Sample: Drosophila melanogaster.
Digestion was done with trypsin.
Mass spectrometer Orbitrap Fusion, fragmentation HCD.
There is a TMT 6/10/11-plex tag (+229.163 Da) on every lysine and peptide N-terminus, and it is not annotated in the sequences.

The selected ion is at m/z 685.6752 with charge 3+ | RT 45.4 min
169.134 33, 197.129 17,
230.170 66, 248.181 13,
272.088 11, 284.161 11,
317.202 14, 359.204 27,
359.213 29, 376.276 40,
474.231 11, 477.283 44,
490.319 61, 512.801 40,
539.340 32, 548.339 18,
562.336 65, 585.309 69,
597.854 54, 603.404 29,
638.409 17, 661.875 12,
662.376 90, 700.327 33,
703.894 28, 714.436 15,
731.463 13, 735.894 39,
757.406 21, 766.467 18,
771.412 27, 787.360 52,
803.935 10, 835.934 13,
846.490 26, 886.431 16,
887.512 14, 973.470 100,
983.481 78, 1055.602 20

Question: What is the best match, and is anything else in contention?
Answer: EPEVSSDVPVSPEDSPR
Confidence in the match: secure, 99%

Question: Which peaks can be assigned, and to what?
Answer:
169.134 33 unknown, 197.129 17 unknown,
230.170 66 intact tag, 248.181 13 unknown,
272.088 11 unknown, 284.161 11 int PVS,
317.202 14 unknown, 359.204 27 y3,
359.213 29 b1, 376.276 40 unknown,
474.231 11 y4, 477.283 44 unknown,
490.319 61 unknown, 512.801 40 unknown,
539.340 32 unknown, 548.339 18 unknown,
562.336 65 unknown, 585.309 69 b3,
597.854 54 unknown, 603.404 29 unknown,
638.409 17 unknown, 661.875 12 unknown,
662.376 90 unknown, 700.327 33 y6,
703.894 28 unknown, 714.436 15 unknown,
731.463 13 unknown, 735.894 39 unknown,
757.406 21 unknown, 766.467 18 unknown,
771.412 27 b5, 787.360 52 y7,
803.935 10 unknown, 835.934 13 unknown,
846.490 26 unknown, 886.431 16 y8,
887.512 14 unknown, 973.470 100 b7,
983.481 78 y9, 1055.602 20 unknown

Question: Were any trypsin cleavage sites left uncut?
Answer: Count: 0.

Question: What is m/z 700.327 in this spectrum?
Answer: It is y6 at m/z 700.327: the last 6 residues (PEDSPR), charge 1+.